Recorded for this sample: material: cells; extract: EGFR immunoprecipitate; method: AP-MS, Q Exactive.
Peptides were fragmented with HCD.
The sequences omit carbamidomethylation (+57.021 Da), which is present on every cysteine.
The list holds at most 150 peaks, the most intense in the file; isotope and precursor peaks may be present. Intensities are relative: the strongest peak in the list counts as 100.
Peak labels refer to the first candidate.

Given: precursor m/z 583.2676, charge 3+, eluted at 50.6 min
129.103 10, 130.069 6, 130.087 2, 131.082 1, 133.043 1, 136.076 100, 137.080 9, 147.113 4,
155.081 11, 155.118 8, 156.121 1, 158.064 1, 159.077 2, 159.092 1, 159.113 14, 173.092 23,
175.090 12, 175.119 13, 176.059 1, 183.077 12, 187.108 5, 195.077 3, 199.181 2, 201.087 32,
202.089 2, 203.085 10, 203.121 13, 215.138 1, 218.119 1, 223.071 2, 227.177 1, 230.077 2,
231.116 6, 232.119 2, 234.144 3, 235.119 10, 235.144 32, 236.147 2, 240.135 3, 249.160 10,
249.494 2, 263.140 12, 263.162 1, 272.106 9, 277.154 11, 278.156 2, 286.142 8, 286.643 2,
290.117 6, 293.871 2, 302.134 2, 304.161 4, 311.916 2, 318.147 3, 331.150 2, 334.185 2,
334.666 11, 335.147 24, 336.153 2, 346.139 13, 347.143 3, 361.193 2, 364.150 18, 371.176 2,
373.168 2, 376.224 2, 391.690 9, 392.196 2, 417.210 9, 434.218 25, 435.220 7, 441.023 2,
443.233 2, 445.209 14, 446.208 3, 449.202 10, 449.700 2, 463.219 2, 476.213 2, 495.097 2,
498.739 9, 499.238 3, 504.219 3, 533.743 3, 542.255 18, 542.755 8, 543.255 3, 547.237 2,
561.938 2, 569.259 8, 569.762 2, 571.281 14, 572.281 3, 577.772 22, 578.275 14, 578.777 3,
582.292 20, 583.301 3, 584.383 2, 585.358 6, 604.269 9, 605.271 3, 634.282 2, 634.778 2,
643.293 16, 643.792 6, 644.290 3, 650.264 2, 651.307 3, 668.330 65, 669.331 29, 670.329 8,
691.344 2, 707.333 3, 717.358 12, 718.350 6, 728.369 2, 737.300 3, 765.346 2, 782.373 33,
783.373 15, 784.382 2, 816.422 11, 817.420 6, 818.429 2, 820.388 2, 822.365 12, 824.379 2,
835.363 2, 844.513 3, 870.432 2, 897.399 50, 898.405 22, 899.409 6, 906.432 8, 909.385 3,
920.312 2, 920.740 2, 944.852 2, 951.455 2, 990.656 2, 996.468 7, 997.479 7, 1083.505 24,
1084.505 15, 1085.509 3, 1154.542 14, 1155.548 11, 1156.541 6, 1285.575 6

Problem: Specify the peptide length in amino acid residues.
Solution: 15 residues in total.

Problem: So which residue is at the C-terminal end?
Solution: R (arginine).

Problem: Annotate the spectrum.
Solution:
- y(1) +R, 175.119
- y(2) +C, 335.147
- y(3) +V, 434.218
- y(4) +H, 571.281
- y(4)^2, 286.142
- y(5) +P, 668.330
- y(5)^2, 334.666
- y(6) +N, 782.373
- y(6)^2, 391.690
- y(7) +D, 897.399
- y(7)^2, 449.202
- y(8) +V, 996.468
- y(8)^2, 498.739
- y(9) +S, 1083.505
- y(9)^2, 542.255
- y(10) +A, 1154.542
- y(10)^2, 577.772
- y(11) +M, 1285.575
- y(11)^2, 643.293
- b(2) +EA, 201.087
- b(3) +Y, 364.150
- b(4) +V, 463.219
- b(13)^2, 707.333
- y(5)-NH3, 651.307
- y(6)-NH3, 765.346
- y(9)-NH3^2, 533.743
- y(10)-NH3^2, 569.259
- y(11)-H2O^2, 634.282
- b(2)-H2O, 183.077
- b(3)-H2O, 346.139
- b(4)-H2O, 445.209
- a(2), 173.092
- int(AS-CO), 131.082
- int(AS), 159.077
- int(SV-CO), 159.113
- int(MA-CO), 175.090
- int(SV), 187.108
- int(MA), 203.085
- int(VM-CO), 203.121
- int(DN), 230.077
- int(VM), 231.116
- int(PH), 235.119
- int(YV-CO), 235.144
- int(YV), 263.140
- int(MAS-H2O), 272.106
- int(MAS), 290.117
- int(SVD), 302.134
- int(PHV), 334.185
- imm. C(cam), 133.043
- imm. Y, 136.076
- imm. Y isotope, 137.080
- b(2) isotope, 202.089
- int(VM) isotope, 232.119
- int(YV-CO) isotope, 236.147
- y(4)^2 isotope, 286.643
- y(2) isotope, 336.153
- b(3)-H2O isotope, 347.143
- y(3) isotope, 435.220
- b(4)-H2O isotope, 446.208
- y(7)^2 isotope, 449.700
- y(8)^2 isotope, 499.238
- y(9)^2 isotope, 542.755
- y(9)^2 2nd isotope, 543.255
- y(10)-NH3^2 isotope, 569.762
- y(4) isotope, 572.281
- y(10)^2 isotope, 578.275
- y(10)^2 2nd isotope, 578.777
- y(11)-H2O^2 isotope, 634.778
- y(11)^2 isotope, 643.792
- y(11)^2 2nd isotope, 644.290
- y(5) isotope, 669.331
- y(5) 2nd isotope, 670.329
- y(6) isotope, 783.373
- y(6) 2nd isotope, 784.382
- y(7) isotope, 898.405
- y(7) 2nd isotope, 899.409
- y(8) isotope, 997.479
- y(9) isotope, 1084.505
- y(9) 2nd isotope, 1085.509
- y(10) isotope, 1155.548
- y(10) 2nd isotope, 1156.541

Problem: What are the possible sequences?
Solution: EAYVMASVDNPHVCR, very high

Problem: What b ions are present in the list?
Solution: b2, b3, b4 and b13.